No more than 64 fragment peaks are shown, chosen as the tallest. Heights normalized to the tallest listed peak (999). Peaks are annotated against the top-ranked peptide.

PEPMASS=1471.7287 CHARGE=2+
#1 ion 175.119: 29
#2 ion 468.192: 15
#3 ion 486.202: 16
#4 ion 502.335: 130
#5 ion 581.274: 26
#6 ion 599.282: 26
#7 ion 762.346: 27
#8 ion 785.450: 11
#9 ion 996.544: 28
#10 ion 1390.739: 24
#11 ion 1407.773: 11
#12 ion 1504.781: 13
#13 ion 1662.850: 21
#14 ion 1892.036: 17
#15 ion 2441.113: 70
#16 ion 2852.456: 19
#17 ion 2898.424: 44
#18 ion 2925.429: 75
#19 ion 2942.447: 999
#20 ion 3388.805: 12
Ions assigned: y1 175.119, y4 502.335, y7 785.450, y9 996.544, y13 1407.773, y18 1892.036, b4 486.202, b5 599.282, b6 762.346, b22 2441.113, y13-NH3 1390.739, y14-NH3 1504.781, y16-NH3 1662.850, b4-H2O 468.192, b5-H2O 581.274, parent 2942.447
Rank 1: (-17.03)-QLC(+57.02)TLYC(+57.02)ELVSANPASRPNPADIITR
Estimated probability: 90%
Not ruled out: -
Modifications: cyclisation to pyroglutamate on the N-terminus, carbamidomethylation on C3 and carbamidomethylation on C7; Formula: C126H204N36O41S2; Calculated mass: 2941.4426 Da; Error: +0.1 ppm; Intensity explained: 91%; Backbone bonds with an ion: 9 of 25; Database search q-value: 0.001; Precursor neutral mass: 2941.443 Da

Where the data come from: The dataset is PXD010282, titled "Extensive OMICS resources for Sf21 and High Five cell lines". The study covers Spodoptera frugiperda and Trichoplusia ni. Sample details: strain: Sf21; material: cells; extract: tryptic peptides, high pH reversed-phase prefractionated; method: MaxQuant Andromeda peak list, HCD FTMS. Cleaved with trypsin. These are deconvoluted peaks, so an ion of higher charge, the precursor included, can appear at its 1+ m/z.